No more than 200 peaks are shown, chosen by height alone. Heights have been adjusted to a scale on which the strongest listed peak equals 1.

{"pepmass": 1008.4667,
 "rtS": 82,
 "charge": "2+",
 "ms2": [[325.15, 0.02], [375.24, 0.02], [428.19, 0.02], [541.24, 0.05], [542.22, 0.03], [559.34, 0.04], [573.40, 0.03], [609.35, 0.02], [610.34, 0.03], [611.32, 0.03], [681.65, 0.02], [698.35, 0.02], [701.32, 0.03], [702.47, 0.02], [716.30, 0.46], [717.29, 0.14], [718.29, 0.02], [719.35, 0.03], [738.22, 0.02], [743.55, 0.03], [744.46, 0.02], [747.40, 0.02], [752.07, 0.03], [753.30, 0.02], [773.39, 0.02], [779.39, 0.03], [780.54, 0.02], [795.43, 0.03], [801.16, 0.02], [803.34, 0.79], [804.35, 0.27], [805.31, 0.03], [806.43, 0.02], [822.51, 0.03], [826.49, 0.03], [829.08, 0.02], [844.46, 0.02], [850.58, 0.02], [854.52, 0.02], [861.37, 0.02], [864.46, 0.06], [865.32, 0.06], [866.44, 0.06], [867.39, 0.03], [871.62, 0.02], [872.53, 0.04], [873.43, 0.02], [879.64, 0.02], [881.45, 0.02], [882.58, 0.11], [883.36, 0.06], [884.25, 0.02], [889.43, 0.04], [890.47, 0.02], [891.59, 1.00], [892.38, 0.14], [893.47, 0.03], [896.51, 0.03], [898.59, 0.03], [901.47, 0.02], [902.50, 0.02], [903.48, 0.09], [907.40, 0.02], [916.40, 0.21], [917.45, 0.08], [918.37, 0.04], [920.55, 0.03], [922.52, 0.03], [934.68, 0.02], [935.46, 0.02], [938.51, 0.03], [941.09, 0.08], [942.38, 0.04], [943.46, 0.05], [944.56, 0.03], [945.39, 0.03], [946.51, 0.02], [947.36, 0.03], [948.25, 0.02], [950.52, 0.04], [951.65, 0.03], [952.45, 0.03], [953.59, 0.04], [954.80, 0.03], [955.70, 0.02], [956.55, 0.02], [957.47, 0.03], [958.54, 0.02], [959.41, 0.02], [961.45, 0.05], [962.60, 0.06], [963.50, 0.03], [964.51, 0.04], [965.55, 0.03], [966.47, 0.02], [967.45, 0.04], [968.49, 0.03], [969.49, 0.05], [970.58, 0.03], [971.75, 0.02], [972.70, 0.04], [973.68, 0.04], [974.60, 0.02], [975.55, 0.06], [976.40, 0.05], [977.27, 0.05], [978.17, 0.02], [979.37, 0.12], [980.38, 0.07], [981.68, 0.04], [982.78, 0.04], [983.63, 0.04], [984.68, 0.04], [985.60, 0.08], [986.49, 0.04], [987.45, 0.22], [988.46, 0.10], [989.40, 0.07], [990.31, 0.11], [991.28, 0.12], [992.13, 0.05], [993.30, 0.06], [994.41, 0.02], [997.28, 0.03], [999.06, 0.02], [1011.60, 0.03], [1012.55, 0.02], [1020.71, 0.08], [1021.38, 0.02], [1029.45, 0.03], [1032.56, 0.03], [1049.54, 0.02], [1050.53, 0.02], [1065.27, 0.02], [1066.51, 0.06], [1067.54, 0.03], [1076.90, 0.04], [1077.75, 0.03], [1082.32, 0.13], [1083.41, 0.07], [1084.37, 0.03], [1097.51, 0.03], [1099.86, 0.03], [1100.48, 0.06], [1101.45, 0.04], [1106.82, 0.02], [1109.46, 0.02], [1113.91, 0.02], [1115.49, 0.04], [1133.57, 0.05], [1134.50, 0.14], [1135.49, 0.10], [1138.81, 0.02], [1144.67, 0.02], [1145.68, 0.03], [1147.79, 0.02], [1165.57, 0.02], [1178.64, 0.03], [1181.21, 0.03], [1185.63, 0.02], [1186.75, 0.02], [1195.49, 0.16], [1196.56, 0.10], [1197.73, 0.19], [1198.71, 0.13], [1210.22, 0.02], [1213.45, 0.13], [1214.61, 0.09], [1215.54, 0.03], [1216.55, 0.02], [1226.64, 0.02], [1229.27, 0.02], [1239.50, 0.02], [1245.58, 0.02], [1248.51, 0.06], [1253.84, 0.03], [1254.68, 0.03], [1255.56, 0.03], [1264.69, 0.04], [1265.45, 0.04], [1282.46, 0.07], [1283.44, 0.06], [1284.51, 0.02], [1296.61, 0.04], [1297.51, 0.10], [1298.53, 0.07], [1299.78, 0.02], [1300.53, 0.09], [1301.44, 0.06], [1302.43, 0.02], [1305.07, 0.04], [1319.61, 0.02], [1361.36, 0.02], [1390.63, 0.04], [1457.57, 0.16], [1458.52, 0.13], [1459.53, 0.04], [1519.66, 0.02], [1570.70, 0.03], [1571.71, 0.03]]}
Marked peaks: 428.19 = b4-H2O, 541.24 = b5-H2O, 559.34 = b5, 701.32 = b6-H2O, 716.30 = y6, 717.29 = y6 isotope, 719.35 = b6, 803.34 = y7, 804.35 = y7 isotope, 882.58 = y15-H2O++ or b7, 891.59 = y15++, 916.40 = y8, 917.45 = y8 isotope, 987.45 = y9, 988.46 = y9 isotope, 1029.45 = b8, 1100.48 = b9, 1101.45 = b9 isotope, 1134.50 = y10, 1135.49 = y10 isotope, 1195.49 = b10-H2O, 1196.56 = b10-H2O isotope, 1213.45 = b10, 1214.61 = b10 isotope, 1297.51 = y11, 1298.53 = y11 isotope, 1300.53 = b11, 1301.44 = b11 isotope, 1457.57 = y12, 1458.52 = y12 isotope, 1570.70 = y13, 1571.71 = y13 isotope
Top candidate: SFPNIC[Carbamidomethyl]YFALSPEDEAR
Estimated probability: 90%
Formula: C90H130N22O29S
Mass error: +4.6 ppm
Share of listed intensity explained: 45%
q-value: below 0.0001
Observed mass: 2014.919 Da

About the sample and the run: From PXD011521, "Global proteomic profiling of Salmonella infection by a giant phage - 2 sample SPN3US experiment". Digestion of the proteins employed trypsin. What were the spectra measured on? LTQ Orbitrap Velos. Fragment tolerance: 0.5 m/z.